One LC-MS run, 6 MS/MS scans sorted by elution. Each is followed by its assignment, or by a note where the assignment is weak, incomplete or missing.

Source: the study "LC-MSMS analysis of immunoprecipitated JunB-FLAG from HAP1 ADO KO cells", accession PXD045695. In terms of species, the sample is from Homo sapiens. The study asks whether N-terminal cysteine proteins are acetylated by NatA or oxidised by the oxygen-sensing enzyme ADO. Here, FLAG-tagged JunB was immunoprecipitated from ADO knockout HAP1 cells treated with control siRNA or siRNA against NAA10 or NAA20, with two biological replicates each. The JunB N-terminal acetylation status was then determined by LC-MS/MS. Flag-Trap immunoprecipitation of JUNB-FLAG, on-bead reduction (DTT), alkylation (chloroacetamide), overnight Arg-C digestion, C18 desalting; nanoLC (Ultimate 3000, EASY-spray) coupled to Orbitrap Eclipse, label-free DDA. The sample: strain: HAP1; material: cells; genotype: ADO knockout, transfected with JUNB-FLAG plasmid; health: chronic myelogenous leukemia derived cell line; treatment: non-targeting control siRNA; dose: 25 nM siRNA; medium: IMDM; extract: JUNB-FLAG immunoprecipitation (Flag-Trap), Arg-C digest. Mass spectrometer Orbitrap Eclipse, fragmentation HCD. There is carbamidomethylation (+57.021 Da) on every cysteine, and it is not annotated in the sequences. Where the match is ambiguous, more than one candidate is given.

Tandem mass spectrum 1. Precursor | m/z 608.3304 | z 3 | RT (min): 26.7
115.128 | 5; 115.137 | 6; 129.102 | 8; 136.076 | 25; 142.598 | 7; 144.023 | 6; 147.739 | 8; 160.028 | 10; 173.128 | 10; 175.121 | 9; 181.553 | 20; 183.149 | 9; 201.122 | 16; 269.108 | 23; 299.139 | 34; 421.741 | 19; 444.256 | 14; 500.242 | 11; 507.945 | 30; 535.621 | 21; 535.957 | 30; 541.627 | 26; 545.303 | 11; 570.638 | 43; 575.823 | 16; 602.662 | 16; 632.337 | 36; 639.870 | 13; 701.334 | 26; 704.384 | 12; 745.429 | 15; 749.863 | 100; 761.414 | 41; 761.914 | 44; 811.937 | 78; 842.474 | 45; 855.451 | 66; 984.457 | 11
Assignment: LSTGGEKLRGTLYNTGR
Match confidence: 90%
Bond coverage: 7 of 16; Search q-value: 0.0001
Fragment matches:
115.128 | 5 "none"; 115.137 | 6 "none"; 129.102 | 8 "none"; 136.076 | 25 "Imm-Y"; 142.598 | 7 "none"; 144.023 | 6 "none"; 147.739 | 8 "none"; 160.028 | 10 "none"; 173.128 | 10 "a_2"; 175.121 | 9 "y_1"; 181.553 | 20 "none"; 183.149 | 9 "none"; 201.122 | 16 "b_2"; 269.108 | 23 "none"; 299.139 | 34 "none"; 421.741 | 19 "none"; 444.256 | 14 "none"; 500.242 | 11 "none"; 507.945 | 30 "y_14+++"; 535.621 | 21 "none"; 535.957 | 30 "none"; 541.627 | 26 "y_15+++"; 545.303 | 11 "none"; 570.638 | 43 "y_16+++"; 575.823 | 16 "y_10++"; 602.662 | 16 "p-NH3+++"; 632.337 | 36 "none"; 639.870 | 13 "y_11++"; 701.334 | 26 "none"; 704.384 | 12 "y_12++"; 745.429 | 15 "none"; 749.863 | 100 "none"; 761.414 | 41 "y_14++"; 761.914 | 44 "y_14++ isotope"; 811.937 | 78 "y_15++"; 842.474 | 45 "none"; 855.451 | 66 "y_16++"; 984.457 | 11 "none"
Likely interfering peptide: MHIEKDETPLSTPTAR, charge 3, m/z 609.31; its peaks: 269.108 [b_2], 444.256 [y_4], 545.303 [y_5], 632.337 [y_6], 842.474 [y_8]

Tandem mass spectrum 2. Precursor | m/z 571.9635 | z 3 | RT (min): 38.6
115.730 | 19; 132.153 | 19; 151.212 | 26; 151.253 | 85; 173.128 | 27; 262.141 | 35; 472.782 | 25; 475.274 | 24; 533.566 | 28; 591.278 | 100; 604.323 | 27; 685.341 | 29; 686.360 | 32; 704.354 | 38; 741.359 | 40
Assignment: NPNKLDINTLTGEER
Match confidence: 60%
Not ruled out: another sequence or form [40%]
Fragment matches:
115.730 | 19 "none"; 132.153 | 19 "none"; 151.212 | 26 "none"; 151.253 | 85 "none"; 173.128 | 27 "none"; 262.141 | 35 "none"; 472.782 | 25 "none"; 475.274 | 24 "none"; 533.566 | 28 "none"; 591.278 | 100 "y_5"; 604.323 | 27 "b_11-NH3++"; 685.341 | 29 "none"; 686.360 | 32 "y_6-H2O"; 704.354 | 38 "y_6"; 741.359 | 40 "none"

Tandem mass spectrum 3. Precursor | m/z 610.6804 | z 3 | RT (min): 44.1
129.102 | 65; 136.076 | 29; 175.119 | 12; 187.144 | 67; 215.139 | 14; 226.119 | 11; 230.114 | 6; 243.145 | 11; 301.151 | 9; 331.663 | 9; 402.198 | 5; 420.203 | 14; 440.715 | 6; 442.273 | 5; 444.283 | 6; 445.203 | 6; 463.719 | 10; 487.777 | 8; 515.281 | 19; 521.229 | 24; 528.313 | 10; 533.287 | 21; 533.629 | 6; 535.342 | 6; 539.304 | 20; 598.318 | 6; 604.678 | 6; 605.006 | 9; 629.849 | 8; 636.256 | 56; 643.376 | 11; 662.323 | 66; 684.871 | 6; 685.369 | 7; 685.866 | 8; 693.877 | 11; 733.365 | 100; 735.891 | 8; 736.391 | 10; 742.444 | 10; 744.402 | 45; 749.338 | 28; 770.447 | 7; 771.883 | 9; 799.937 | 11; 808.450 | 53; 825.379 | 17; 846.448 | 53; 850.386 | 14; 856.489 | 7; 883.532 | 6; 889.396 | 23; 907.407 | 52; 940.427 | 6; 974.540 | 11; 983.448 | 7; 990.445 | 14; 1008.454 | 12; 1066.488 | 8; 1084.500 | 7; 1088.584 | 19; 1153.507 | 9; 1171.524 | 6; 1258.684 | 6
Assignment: TLKTQAVNKLAEIMNR
Match confidence: 99%
Bond coverage: 13 of 15; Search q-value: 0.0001
Fragment matches:
129.102 | 65 "none"; 136.076 | 29 "none"; 175.119 | 12 "y_1"; 187.144 | 67 "a_2"; 215.139 | 14 "b_2"; 226.119 | 11 "none"; 230.114 | 6 "internal-TQ"; 243.145 | 11 "internal-NK"; 301.151 | 9 "internal-TQA"; 331.663 | 9 "y_5++"; 402.198 | 5 "none"; 420.203 | 14 "y_3"; 440.715 | 6 "none"; 442.273 | 5 "none"; 444.283 | 6 "b_4"; 445.203 | 6 "none"; 463.719 | 10 "none"; 487.777 | 8 "y_8++"; 515.281 | 19 "none"; 521.229 | 24 "none"; 528.313 | 10 "none"; 533.287 | 21 "y_4"; 533.629 | 6 "none"; 535.342 | 6 "none"; 539.304 | 20 "y_14+++"; 598.318 | 6 "none"; 604.678 | 6 "p-H2O+++"; 605.006 | 9 "p-NH3+++"; 629.849 | 8 "y_11++"; 636.256 | 56 "none"; 643.376 | 11 "b_6"; 662.323 | 66 "y_5"; 684.871 | 6 "y_12-H2O++"; 685.369 | 7 "y_12-NH3++"; 685.866 | 8 "y_12-NH3++ isotope"; 693.877 | 11 "y_12++"; 733.365 | 100 "y_6"; 735.891 | 8 "y_13-NH3++"; 736.391 | 10 "y_13-NH3++ isotope"; 742.444 | 10 "b_7"; 744.402 | 45 "y_13++"; 749.338 | 28 "none"; 770.447 | 7 "none"; 771.883 | 9 "none"; 799.937 | 11 "y_14-NH3++"; 808.450 | 53 "y_14++"; 825.379 | 17 "none"; 846.448 | 53 "y_7"; 850.386 | 14 "none"; 856.489 | 7 "b_8"; 883.532 | 6 "none"; 889.396 | 23 "none"; 907.407 | 52 "none"; 940.427 | 6 "none"; 974.540 | 11 "y_8"; 983.448 | 7 "none"; 990.445 | 14 "none"; 1008.454 | 12 "none"; 1066.488 | 8 "none"; 1084.500 | 7 "none"; 1088.584 | 19 "y_9"; 1153.507 | 9 "none"; 1171.524 | 6 "none"; 1258.684 | 6 "y_11"
Likely interfering peptide: KGTDIM(+15.99)YTGTLDCWR, charge 3, m/z 611.62; its peaks: 402.198 [b_4], 515.281 [b_5], 521.229 [y_3], 636.256 [y_4], 749.338 [y_5], 825.379 [b_7], 850.386 [y_6], 907.407 [y_7], 983.448 [b_9], 1008.454 [y_8], 1084.500 [b_10], 1171.524 [y_9]

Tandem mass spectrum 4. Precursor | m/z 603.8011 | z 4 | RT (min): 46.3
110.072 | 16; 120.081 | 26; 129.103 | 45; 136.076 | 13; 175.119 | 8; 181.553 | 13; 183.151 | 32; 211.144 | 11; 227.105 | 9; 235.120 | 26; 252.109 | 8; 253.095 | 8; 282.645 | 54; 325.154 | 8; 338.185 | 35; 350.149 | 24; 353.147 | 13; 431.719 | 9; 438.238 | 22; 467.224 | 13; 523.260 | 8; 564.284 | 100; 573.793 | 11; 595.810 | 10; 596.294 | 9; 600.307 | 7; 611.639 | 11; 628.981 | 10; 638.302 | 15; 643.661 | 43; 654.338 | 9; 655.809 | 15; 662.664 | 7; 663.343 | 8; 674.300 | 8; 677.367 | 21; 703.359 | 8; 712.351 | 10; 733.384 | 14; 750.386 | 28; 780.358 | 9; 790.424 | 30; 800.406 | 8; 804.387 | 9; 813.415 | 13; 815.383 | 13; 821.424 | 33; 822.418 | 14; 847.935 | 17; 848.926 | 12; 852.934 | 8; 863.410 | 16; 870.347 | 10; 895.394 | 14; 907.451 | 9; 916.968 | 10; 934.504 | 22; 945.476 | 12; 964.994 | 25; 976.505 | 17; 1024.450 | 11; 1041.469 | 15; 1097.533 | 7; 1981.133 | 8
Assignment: EGSPIPHDPEFGSKLASVPEYR
Match confidence: 99%
Bond coverage: 12 of 21; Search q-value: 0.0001
Fragment matches:
110.072 | 16 "Imm-H"; 120.081 | 26 "Imm-F"; 129.103 | 45 "none"; 136.076 | 13 "Imm-Y"; 175.119 | 8 "y_1"; 181.553 | 13 "none"; 183.151 | 32 "internal-PI-CO"; 211.144 | 11 "internal-PI"; 227.105 | 9 "internal-PE"; 235.120 | 26 "internal-PH"; 252.109 | 8 "none"; 253.095 | 8 "internal-HD"; 282.645 | 54 "y_4++"; 325.154 | 8 "none"; 338.185 | 35 "y_2"; 350.149 | 24 "internal-PHD"; 353.147 | 13 "b_4-H2O"; 431.719 | 9 "none"; 438.238 | 22 "none"; 467.224 | 13 "y_3"; 523.260 | 8 "none"; 564.284 | 100 "y_4"; 573.793 | 11 "none"; 595.810 | 10 "none"; 596.294 | 9 "none"; 600.307 | 7 "none"; 611.639 | 11 "none"; 628.981 | 10 "none"; 638.302 | 15 "none"; 643.661 | 43 "y_17+++"; 654.338 | 9 "none"; 655.809 | 15 "none"; 662.664 | 7 "none"; 663.343 | 8 "y_5"; 674.300 | 8 "none"; 677.367 | 21 "y_12++"; 703.359 | 8 "none"; 712.351 | 10 "none"; 733.384 | 14 "y_13-NH3++"; 750.386 | 28 "y_6"; 780.358 | 9 "none"; 790.424 | 30 "y_14++"; 800.406 | 8 "none"; 804.387 | 9 "y_7-NH3"; 813.415 | 13 "none"; 815.383 | 13 "b_8-H2O"; 821.424 | 33 "y_7"; 822.418 | 14 "none"; 847.935 | 17 "y_15++"; 848.926 | 12 "none"; 852.934 | 8 "none"; 863.410 | 16 "none"; 870.347 | 10 "none"; 895.394 | 14 "none"; 907.451 | 9 "y_16-H2O++"; 916.968 | 10 "none"; 934.504 | 22 "y_8"; 945.476 | 12 "none"; 964.994 | 25 "y_17++"; 976.505 | 17 "none"; 1024.450 | 11 "none"; 1041.469 | 15 "b_10-H2O"; 1097.533 | 7 "none"; 1981.133 | 8 "none"

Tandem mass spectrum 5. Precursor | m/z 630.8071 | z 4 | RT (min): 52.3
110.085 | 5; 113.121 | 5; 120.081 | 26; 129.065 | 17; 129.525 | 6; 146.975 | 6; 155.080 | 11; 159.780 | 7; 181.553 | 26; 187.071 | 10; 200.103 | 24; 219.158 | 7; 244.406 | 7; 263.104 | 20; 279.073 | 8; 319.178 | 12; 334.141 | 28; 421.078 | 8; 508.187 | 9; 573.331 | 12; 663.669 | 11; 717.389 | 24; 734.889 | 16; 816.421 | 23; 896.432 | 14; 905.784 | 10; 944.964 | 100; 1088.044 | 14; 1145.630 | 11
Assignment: AGAFDAVPCYHWSVGGKGSVDLAR
Match confidence: 90%
Bond coverage: 9 of 23; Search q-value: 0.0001
Fragment matches:
110.085 | 5 "none"; 113.121 | 5 "none"; 120.081 | 26 "Imm-F"; 129.065 | 17 "b_2"; 129.525 | 6 "none"; 146.975 | 6 "none"; 155.080 | 11 "none"; 159.780 | 7 "none"; 181.553 | 26 "none"; 187.071 | 10 "internal-DA"; 200.103 | 24 "b_3"; 219.158 | 7 "none"; 244.406 | 7 "none"; 263.104 | 20 "internal-FD"; 279.073 | 8 "none"; 319.178 | 12 "none"; 334.141 | 28 "internal-AFD"; 421.078 | 8 "none"; 508.187 | 9 "none"; 573.331 | 12 "y_5"; 663.669 | 11 "none"; 717.389 | 24 "y_7"; 734.889 | 16 "y_14++"; 816.421 | 23 "y_15++"; 896.432 | 14 "y_16++"; 905.784 | 10 "none"; 944.964 | 100 "y_17++"; 1088.044 | 14 "none"; 1145.630 | 11 "y_12"

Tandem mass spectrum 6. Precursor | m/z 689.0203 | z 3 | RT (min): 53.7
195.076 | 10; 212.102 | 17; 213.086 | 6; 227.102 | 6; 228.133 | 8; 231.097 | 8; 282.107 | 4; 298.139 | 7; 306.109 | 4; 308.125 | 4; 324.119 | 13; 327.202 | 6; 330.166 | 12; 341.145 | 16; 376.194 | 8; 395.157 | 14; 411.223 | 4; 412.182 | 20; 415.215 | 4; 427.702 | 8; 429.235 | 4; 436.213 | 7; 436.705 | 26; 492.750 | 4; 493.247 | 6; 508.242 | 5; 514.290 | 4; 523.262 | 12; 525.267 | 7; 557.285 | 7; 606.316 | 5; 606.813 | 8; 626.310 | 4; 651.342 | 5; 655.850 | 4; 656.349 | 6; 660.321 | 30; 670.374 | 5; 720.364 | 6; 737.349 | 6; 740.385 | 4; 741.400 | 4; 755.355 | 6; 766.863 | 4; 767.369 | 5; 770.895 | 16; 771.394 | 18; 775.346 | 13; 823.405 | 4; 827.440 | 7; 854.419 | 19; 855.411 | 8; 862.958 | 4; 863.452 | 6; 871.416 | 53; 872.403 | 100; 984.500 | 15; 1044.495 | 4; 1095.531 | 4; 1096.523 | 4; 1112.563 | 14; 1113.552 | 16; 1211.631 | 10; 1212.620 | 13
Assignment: NPEAITEVVQLPNHFSNR
Match confidence: 99%
Bond coverage: 13 of 17; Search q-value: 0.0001
Fragment matches:
195.076 | 10 "b_2-NH3"; 212.102 | 17 "b_2"; 213.086 | 6 "internal-TE-H2O"; 227.102 | 6 "internal-PE"; 228.133 | 8 "internal-VQ"; 231.097 | 8 "internal-TE"; 282.107 | 4 "none"; 298.139 | 7 "internal-PEA"; 306.109 | 4 "none"; 308.125 | 4 "none"; 324.119 | 13 "b_3-NH3"; 327.202 | 6 "internal-VVQ"; 330.166 | 12 "internal-TEV"; 341.145 | 16 "b_3"; 376.194 | 8 "y_3"; 395.157 | 14 "b_4-NH3"; 411.223 | 4 "internal-PEAI"; 412.182 | 20 "b_4"; 415.215 | 4 "internal-EAIT"; 427.702 | 8 "y_7-NH3++"; 429.235 | 4 "internal-TEVV"; 436.213 | 7 "y_7++"; 436.705 | 26 "none"; 492.750 | 4 "y_8++"; 493.247 | 6 "none"; 508.242 | 5 "b_5-NH3"; 514.290 | 4 "none"; 523.262 | 12 "y_4"; 525.267 | 7 "b_5"; 557.285 | 7 "none"; 606.316 | 5 "y_10++"; 606.813 | 8 "none"; 626.310 | 4 "b_6"; 651.342 | 5 "none"; 655.850 | 4 "y_11++"; 656.349 | 6 "y_11++ isotope"; 660.321 | 30 "y_5"; 670.374 | 5 "none"; 720.364 | 6 "y_12++"; 737.349 | 6 "b_7-H2O"; 740.385 | 4 "none"; 741.400 | 4 "none"; 755.355 | 6 "b_7"; 766.863 | 4 "none"; 767.369 | 5 "none"; 770.895 | 16 "y_13++"; 771.394 | 18 "y_13++ isotope"; 775.346 | 13 "none"; 823.405 | 4 "none"; 827.440 | 7 "y_14++"; 854.419 | 19 "b_8"; 855.411 | 8 "none"; 862.958 | 4 "y_15++"; 863.452 | 6 "y_15++ isotope"; 871.416 | 53 "y_7"; 872.403 | 100 "none"; 984.500 | 15 "y_8"; 1044.495 | 4 "none"; 1095.531 | 4 "y_9-NH3"; 1096.523 | 4 "none"; 1112.563 | 14 "y_9"; 1113.552 | 16 "none"; 1211.631 | 10 "y_10"; 1212.620 | 13 "none"